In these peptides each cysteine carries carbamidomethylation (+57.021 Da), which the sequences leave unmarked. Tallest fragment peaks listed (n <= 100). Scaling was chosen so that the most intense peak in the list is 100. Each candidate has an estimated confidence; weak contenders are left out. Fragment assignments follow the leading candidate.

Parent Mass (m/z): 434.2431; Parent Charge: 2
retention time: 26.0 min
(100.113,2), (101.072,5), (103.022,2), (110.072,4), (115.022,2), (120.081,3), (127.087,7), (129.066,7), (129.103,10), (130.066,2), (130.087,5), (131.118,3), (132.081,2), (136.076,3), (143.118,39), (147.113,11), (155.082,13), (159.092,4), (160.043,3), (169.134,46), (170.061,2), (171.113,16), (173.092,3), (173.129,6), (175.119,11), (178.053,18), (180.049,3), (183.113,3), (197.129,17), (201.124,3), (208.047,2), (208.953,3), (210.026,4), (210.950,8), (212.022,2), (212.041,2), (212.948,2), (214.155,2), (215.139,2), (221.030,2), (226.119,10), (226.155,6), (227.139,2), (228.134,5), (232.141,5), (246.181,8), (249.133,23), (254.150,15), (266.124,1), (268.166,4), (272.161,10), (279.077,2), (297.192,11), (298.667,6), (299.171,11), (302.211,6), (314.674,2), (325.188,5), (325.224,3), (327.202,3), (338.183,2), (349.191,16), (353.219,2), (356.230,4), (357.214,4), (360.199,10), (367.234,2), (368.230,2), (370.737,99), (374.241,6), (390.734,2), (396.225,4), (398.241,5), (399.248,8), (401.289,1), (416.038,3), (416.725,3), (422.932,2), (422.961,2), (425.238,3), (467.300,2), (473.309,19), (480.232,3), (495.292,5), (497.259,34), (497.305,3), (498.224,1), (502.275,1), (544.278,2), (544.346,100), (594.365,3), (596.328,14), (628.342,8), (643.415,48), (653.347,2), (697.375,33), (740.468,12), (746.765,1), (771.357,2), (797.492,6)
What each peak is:
| m/z | ion |
|---|---|
| 175.12 | y1 |
| 232.14 | y2 |
| 360.20 | y3 |
| 497.26 | y4 |
| 249.13 | y4++ |
| 596.33 | y5 |
| 298.67 | y5++ |
| 697.38 | y6 |
| 349.19 | y6++ |
| 171.11 | b2 |
| 272.16 | b3 |
| 480.23 | y4-NH3 |
| 254.15 | b3-H2O |
| 353.22 | b4-H2O |
| 338.18 | b7-H2O++ |
| 143.12 | a2 |
| 425.24 | p-H2O++ |
| 101.07 | imm. Q |
| 110.07 | imm. H |
Top hit: GITVHQGR
Estimated confidence: very high
Modifications: none; Elemental formula: C36H62N14O11; Precursor error: -0.7 ppm; Backbone bonds with an ion: 6 of 7; Protein match: Kelch-like ECH-associated protein 1 (KEAP1, Q14145); Protein's organism: Homo sapiens; Order taken from the database: G1-I2

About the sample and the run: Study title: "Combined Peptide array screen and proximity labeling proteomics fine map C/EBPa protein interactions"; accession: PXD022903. The sample is from Homo sapiens. The study maps protein interactions of the transcription factor C/EBPα in myeloid cells, combining peptide array pulldowns (PRISMA) with BioID proximity labeling. In BioID, NB4 cells expressing doxycycline-inducible C/EBPα fused to the BirA* biotin ligase (isoforms p42, p30, and an arginine-to-leucine mutant of p30) are compared with cells expressing the ligase only or with non-induced cells. Experimental condition: strain: NB4; material: cells; extract: neutravidin pulldown of biotinylated proteins; method: BioID, label-free DDA, Q Exactive HF-X. Peptides were produced with trypsin as the protease. For these spectra the fragmentation method was HCD.